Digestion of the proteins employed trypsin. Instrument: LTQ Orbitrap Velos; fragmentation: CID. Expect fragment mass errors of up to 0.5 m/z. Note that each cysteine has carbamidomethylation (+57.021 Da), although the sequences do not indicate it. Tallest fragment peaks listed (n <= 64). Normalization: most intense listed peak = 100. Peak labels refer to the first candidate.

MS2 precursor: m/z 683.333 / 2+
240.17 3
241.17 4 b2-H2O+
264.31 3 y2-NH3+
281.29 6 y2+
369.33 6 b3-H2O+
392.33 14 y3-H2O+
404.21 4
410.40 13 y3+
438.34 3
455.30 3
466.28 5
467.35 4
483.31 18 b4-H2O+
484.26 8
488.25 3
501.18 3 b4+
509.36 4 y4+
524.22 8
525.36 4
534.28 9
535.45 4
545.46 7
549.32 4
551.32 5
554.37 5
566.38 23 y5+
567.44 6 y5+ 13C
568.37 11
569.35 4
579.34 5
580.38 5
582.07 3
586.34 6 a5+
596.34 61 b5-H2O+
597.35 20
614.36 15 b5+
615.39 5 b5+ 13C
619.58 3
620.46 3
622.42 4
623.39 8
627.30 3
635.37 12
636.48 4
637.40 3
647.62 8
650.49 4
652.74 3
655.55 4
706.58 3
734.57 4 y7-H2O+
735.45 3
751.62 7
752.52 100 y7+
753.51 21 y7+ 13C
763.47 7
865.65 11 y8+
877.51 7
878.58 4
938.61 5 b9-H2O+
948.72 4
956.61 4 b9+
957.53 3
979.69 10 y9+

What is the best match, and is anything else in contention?
EEQNIADGVEQK[Label:13C(6)] (firm, 99%)

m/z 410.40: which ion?
m/z 410.40 represents y3+, namely the last 3 residues (EQK), charge 1+.

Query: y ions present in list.
y2, y3, y4, y5, y7, y8 and y9.

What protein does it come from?
Protein ZEO1 (ZEO1, Q08245), residues 58 to 69.

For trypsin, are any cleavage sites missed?
No.